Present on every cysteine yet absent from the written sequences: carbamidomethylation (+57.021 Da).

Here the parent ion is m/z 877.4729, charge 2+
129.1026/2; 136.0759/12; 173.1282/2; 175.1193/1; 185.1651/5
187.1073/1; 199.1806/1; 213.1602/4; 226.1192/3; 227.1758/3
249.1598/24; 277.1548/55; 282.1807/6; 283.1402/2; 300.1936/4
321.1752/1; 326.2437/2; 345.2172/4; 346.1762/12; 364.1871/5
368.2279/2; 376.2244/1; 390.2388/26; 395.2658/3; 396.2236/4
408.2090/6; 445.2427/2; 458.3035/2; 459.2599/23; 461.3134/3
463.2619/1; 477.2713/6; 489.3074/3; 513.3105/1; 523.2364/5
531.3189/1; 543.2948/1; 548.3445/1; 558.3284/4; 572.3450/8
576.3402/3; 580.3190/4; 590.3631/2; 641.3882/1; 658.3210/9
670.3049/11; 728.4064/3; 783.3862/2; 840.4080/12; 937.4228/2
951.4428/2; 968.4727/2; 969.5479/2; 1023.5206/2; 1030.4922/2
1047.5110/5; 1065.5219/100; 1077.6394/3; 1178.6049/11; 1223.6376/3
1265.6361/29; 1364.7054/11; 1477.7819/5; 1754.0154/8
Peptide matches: {"YLLVSLPQGIFDSSSK": 0.99}
Modified residues: none
Monoisotopic mass: 1752.9298 Da
Precursor error: +0.8 ppm
Intensity explained: 78%
Bond coverage: 12 of 15
Neutral mass: 1752.931 Da
Stretches of unproven order: Y1-L2, S14-K16
Annotated peaks:
m/z 321.1752: y3+
m/z 408.2090: y4+
m/z 523.2364: y5+
m/z 670.3049: y6+
m/z 783.3862: y7+
m/z 840.4080: y8+
m/z 968.4727: y9+
m/z 1065.5219: y10+
m/z 1178.6049: y11+
m/z 1265.6361: y12+
m/z 1364.7054: y13+
m/z 1477.7819: y14+
m/z 277.1548: b2+
m/z 390.2388: b3+
m/z 489.3074: b4+
m/z 576.3402: b5+
m/z 129.1026: y1-H2O+
m/z 951.4428: y9-NH3+
m/z 1047.5110: y10-H2O+
m/z 558.3284: b5-H2O+
m/z 249.1598: a2+
m/z 461.3134: a4+
m/z 548.3445: a5+
m/z 185.1651: LV-CO internal
m/z 187.1073: VS internal
m/z 199.1806: LL-CO internal
m/z 213.1602: LV internal
m/z 226.1192: PQ internal
m/z 227.1758: LL internal
m/z 282.1807: LVS-H2O internal
m/z 283.1402: PQG internal
m/z 300.1936: LVS internal
m/z 326.2437: LLV internal
m/z 396.2236: LPQG internal
m/z 543.2948: PQGIF internal
m/z 658.3210: PQGIFD internal
m/z 136.0759: Imm-Y

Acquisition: In terms of species, the sample is from Verticillium dahliae JR2. The digest was prepared with trypsin. Instrument: Q Exactive HF. Processing: isotope clusters collapsed and converted to charge 1; other peaks left as measured.